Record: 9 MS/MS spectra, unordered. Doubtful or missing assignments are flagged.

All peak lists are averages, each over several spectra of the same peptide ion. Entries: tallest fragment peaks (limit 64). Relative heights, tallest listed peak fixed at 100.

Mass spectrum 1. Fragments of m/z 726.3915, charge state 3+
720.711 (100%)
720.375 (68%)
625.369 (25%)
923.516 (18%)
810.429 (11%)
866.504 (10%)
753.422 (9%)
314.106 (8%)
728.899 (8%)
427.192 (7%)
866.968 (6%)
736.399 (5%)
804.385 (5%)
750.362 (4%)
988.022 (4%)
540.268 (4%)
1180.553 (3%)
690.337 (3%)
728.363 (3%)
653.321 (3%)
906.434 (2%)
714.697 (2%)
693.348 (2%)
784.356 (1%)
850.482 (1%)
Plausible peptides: {"W(ox)ELLYTTSTSILQPQRPK": "90%"}
Mods: oxidation on W1; Bond coverage: 8 of 17
Fragment ions:
625.369,y5
753.422,y6
866.504,y7
728.899,y13(2+)
810.429,y14(2+)
866.968,y15(2+)
923.516,y16(2+)
988.022,y17(2+)
736.399,y6-NH3
314.106,b2-H2O
427.192,b3-H2O
540.268,b4-H2O
804.385,b6-H2O
720.375,precursor-H2O(3+)
720.711,precursor-NH3(3+)

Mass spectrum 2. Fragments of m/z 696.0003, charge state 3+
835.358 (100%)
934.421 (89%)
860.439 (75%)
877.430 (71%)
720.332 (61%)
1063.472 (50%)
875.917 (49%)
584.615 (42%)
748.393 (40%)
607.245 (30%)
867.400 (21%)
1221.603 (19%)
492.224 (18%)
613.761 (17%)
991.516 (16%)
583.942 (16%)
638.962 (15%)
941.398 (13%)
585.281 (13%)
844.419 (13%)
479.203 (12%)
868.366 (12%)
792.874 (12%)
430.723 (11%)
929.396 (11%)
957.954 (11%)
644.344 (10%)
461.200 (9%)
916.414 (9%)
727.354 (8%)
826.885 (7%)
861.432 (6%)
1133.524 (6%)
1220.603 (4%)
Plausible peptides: {"VLFSDINAYEVDLDTDEK": "90%"}
Mods: none; Bond coverage: 7 of 17
Fragment ions:
492.224,y4
607.245,y5
720.332,y6
835.358,y7
934.421,y8
1063.472,y9
613.761,y10(2+)
860.439,b8
916.414,y8-H2O
861.432,b8 13C

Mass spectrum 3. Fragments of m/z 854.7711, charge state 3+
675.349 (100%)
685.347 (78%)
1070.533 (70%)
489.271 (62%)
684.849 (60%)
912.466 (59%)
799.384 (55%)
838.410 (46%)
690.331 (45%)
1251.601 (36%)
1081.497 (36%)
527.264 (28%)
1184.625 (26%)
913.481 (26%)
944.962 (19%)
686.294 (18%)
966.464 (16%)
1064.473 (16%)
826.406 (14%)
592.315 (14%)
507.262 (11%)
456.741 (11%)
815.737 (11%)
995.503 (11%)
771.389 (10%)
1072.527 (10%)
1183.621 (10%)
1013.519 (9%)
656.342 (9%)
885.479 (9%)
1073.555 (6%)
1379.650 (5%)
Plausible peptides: {"VPYDPNLITGIQGLN(deam)QYWSNIR": "95%"}
Mods: deamidation on N15; Bond coverage: 12 of 21
Fragment ions:
489.271,y4
675.349,y5
838.410,y6
966.464,y7
1081.497,y8
1251.601,y10
1379.650,y11
690.331,y11(2+)
686.294,b6
799.384,b7
912.466,b8
1013.519,b9
1070.533,b10
1183.621,b11
1064.473,y8-NH3
995.503,b9-H2O
771.389,a7
913.481,b8 13C

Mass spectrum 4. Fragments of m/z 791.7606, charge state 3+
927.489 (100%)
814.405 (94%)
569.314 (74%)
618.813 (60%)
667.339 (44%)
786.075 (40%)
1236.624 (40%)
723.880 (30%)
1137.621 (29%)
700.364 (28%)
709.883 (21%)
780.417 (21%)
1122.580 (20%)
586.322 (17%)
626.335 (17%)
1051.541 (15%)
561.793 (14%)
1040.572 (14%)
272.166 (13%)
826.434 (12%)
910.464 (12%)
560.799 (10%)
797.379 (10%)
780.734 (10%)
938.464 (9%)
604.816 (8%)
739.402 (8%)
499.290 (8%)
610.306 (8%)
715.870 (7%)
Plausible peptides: {"VFELLHSPAGANPIINNSNLPR": "99%"}
Mods: none; Bond coverage: 12 of 21
Fragment ions:
272.166,y2
499.290,y4
586.322,y5
700.364,y6
814.405,y7
927.489,y8
1040.572,y9
1137.621,y10
569.314,y10(2+)
626.335,y11(2+)
739.402,b6
826.434,b7
1051.541,b10
1122.580,b11
561.793,b11(2+)
1236.624,b12
618.813,b12(2+)
667.339,b13(2+)
723.880,b14(2+)
780.417,b15(2+)
797.379,y7-NH3
910.464,y8-NH3
560.799,y10-NH3(2+)
610.306,b12-NH3(2+)
786.075,precursor-NH3(3+)

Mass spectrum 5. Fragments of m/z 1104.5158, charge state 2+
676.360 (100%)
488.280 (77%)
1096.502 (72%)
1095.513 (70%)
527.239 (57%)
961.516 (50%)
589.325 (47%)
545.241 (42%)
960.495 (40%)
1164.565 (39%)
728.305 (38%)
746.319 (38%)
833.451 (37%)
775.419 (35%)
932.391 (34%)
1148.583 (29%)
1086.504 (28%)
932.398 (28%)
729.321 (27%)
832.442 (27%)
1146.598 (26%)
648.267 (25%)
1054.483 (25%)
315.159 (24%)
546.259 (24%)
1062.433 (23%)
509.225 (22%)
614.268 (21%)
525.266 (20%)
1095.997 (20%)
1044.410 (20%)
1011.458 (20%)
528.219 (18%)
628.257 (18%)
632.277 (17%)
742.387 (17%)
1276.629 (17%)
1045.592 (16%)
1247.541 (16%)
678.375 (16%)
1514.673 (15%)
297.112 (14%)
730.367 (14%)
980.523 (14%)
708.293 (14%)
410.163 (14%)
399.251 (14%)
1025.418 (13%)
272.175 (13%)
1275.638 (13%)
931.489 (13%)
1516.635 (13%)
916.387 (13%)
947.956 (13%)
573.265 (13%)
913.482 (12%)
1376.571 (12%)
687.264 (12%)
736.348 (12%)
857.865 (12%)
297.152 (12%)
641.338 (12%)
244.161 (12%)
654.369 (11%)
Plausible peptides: {"VSQTESN(deam)WEWQGVSTPFPK": "85%", "VSQTESNWEWQ(deam)GVSTPFPK": "10%"}
The site of the modification is ambiguous.
Mods: deamidation on N7; Bond coverage: 13 of 18
Fragment ions, assuming the first:
244.161,y2
488.280,y4
589.325,y5
676.360,y6
775.419,y7
832.442,y8
960.495,y9
1146.598,y10
1275.638,y11
1011.458,y17(2+)
315.159,b3
545.241,b5
632.277,b6
1062.433,b9
1376.571,b11
297.152,b3-H2O
527.239,b5-H2O
528.219,b5-NH3
614.268,b6-H2O
916.387,b8-NH3
1044.410,b9-H2O
1514.673,b13-H2O
1095.513,precursor-H2O(2+)
1095.997,precursor-NH3(2+)
1276.629,y11 13C

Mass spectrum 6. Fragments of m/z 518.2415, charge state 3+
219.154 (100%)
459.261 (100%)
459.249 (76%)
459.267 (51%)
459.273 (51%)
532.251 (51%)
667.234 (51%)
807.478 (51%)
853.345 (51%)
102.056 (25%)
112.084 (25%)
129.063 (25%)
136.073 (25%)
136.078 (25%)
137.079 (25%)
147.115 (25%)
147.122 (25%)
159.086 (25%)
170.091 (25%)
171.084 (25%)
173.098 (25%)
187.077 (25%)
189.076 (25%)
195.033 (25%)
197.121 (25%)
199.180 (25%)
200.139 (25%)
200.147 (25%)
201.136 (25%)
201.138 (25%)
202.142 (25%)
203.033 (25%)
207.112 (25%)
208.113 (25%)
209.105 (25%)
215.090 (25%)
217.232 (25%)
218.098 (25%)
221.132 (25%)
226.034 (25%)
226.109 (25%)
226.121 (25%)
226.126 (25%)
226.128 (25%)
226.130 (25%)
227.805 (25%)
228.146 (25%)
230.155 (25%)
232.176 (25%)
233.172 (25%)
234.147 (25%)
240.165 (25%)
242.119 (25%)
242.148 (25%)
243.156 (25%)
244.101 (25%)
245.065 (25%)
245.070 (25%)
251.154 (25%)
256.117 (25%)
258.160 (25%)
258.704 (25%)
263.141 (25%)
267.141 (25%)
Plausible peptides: {"YAWGMDELQPQSK": "90%"}
Mods: none; Bond coverage: 4 of 12
Fragment ions:
147.115,y1
234.147,y2
459.261,y4
853.345,b7
173.098,y3-NH3(2+)
221.132,y4-H2O(2+)
207.112,a2
102.056,imm(E)
136.078,imm(Y)

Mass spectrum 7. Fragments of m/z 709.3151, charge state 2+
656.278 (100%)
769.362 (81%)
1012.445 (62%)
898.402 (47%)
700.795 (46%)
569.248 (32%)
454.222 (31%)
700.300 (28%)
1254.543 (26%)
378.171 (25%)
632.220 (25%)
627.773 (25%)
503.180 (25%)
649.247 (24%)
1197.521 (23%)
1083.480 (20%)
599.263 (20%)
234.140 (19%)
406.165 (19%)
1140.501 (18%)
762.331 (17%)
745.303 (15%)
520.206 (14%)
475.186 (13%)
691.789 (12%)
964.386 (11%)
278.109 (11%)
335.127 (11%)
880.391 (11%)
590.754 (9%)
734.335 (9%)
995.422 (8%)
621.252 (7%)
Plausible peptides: {"YGGGANELSDGYSK": "99%"}
Mods: none; Bond coverage: 11 of 13
Fragment ions:
234.140,y2
454.222,y4
569.248,y5
656.278,y6
769.362,y7
898.402,y8
1012.445,y9
1083.480,y10
1140.501,y11
1197.521,y12
599.263,y12(2+)
1254.543,y13
627.773,y13(2+)
278.109,b3
335.127,b4
406.165,b5
520.206,b6
649.247,b7
762.331,b8
964.386,b10
880.391,y8-H2O
995.422,y9-NH3
590.754,y12-NH3(2+)
503.180,b6-NH3
632.220,b7-NH3
745.303,b8-NH3
378.171,a5
621.252,a7
734.335,a8
700.300,precursor-H2O(2+)
700.795,precursor-NH3(2+)

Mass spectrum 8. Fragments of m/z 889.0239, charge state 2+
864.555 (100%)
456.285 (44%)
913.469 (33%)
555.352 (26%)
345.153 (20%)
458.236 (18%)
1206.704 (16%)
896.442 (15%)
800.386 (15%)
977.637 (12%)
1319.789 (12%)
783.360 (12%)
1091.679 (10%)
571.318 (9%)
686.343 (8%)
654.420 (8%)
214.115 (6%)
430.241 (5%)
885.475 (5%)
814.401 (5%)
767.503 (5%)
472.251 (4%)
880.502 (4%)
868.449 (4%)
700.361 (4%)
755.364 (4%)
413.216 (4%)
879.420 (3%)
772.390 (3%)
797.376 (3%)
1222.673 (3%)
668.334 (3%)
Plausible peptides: {"VNMILDNLPLVVPLAR": "99%"}
Mods: none; Bond coverage: 11 of 15
Fragment ions:
456.285,y4
555.352,y5
654.420,y6
767.503,y7
864.555,y8
977.637,y9
1091.679,y10
1206.704,y11
1319.789,y12
214.115,b2
345.153,b3
458.236,b4
571.318,b5
686.343,b6
800.386,b7
913.469,b8
1222.673,b11
668.334,b6-H2O
783.360,b7-NH3
896.442,b8-NH3
430.241,a4
772.390,a7
885.475,a8
880.502,precursor-NH3(2+)
472.251,internal NMIL

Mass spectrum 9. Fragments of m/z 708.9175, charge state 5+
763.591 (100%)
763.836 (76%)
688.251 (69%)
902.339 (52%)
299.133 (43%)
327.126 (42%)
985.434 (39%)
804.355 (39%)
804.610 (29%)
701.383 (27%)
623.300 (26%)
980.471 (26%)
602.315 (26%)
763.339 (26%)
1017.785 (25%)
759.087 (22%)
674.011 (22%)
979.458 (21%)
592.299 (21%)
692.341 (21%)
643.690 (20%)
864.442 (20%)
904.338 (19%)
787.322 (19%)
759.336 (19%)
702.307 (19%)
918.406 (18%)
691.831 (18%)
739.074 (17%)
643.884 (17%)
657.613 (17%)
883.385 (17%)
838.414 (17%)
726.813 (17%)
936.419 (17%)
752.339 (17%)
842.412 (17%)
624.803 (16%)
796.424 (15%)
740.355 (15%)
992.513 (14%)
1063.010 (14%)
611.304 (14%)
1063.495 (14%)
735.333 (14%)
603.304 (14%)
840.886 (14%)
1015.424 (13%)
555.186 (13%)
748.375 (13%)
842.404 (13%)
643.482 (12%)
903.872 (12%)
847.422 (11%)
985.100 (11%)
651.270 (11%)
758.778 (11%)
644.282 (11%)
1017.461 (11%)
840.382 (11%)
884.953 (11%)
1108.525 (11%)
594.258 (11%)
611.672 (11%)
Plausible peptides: {"YYYPAMC(cam)SNHQDEN(deam)SALLHYIQTHQDNVK": "40%", "YYYPAMC(cam)SN(deam)HQDENSALLHYIQTHQDNVK": "35%", "YYYPAMC(cam)SNHQ(deam)DENSALLHYIQTHQDNVK": "15%"}
The site of the modification is ambiguous.
Fragment ions, assuming the first:
603.304,y5
740.355,y6
623.300,y10(2+)
691.831,y11(2+)
748.375,y12(2+)
1063.495,y18(2+)
985.434,y25(3+)
1017.785,y26(3+)
643.690,y27(5+)
327.126,b2
796.424,y13-NH3(2+)
299.133,a2
643.884,y27(5+) 13C
692.341,y11(2+) 13C

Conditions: This one is from Zea mays. The fragments were produced by CID.